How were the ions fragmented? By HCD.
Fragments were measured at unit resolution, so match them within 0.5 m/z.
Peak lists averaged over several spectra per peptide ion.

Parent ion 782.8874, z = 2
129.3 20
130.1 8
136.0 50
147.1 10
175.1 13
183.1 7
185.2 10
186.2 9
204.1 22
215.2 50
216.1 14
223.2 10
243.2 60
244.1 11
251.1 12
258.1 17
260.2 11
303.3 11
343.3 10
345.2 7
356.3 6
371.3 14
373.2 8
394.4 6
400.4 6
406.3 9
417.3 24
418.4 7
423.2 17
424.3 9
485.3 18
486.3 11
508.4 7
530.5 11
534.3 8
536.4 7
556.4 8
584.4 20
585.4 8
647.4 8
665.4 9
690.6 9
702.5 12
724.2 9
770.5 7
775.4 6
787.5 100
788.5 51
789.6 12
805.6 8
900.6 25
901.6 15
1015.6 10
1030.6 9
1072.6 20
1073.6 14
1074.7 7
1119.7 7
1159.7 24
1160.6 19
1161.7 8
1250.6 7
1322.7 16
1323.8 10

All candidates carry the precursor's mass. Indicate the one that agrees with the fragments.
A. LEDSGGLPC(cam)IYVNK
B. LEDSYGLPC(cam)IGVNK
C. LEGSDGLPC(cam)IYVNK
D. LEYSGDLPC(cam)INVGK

D, peptide LEYSGDLPC(cam)INVGK. b and y ion matches: 3 for A, 10 for B, 3 for C and 18 for D.

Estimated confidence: 0.99
Peaks accounted for: 787.5 y7+ | 243.2 b2+ | 788.5 y7+ isotope | 215.2 a2+ | 136.0 Imm-Y | 900.6 y8+ | 417.3 y4+ | 1159.7 y11+ | 204.1 y2+ | 1072.6 y10+ | 1160.6 y11+ isotope | 1322.7 y12+ | 901.6 y8+ isotope | 1073.6 y10+ isotope | 530.5 y5+ | 303.3 y3+ | 1323.8 y12+ isotope | 147.1 y1+ | 1015.6 y9+ | 665.4 b6+ | 406.3 b3+ | 647.4 b6-H2O+ | 770.5 y7-NH3+ | 508.4 y9++ | 418.4 y4+ isotope | 400.4 y4-NH3+ | 394.4 y7++